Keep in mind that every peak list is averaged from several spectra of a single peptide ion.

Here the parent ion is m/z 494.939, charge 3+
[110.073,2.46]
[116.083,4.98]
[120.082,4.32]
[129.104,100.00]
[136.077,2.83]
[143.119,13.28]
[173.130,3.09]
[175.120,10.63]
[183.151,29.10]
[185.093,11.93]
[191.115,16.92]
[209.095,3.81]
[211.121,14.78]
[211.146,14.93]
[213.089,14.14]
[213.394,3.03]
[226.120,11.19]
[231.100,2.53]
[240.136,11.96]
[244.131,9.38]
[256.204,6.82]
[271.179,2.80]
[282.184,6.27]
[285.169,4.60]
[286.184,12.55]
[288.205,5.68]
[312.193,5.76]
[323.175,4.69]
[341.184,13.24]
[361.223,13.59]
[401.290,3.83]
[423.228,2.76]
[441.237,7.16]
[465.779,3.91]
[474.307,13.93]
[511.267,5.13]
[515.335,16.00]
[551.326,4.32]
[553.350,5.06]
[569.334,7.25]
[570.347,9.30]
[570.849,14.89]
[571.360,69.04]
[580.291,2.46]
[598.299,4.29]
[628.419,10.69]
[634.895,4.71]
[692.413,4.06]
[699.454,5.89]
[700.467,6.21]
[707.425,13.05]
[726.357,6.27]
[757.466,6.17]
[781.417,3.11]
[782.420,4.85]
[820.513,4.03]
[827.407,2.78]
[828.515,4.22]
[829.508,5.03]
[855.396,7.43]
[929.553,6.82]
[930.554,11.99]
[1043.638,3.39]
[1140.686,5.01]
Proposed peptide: (cam)-ARPESQELNILR (favoured) / ARPE(cam)SQELNILR (outside chance)
Species: Escherichia coli
Annotated peaks for the leading candidate: 175.12 -> y1, 271.18 -> y2-NH3, 285.17 -> b2, 288.21 -> y2, 401.29 -> y3, 511.27 -> b4, 515.34 -> y4, 580.29 -> b5-H2O, 598.30 -> b5, 628.42 -> y5, 726.36 -> b6, 757.47 -> y6, 827.41 -> a7, 855.40 -> b7

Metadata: Sample: Escherichia coli. Fragmentation method: HCD.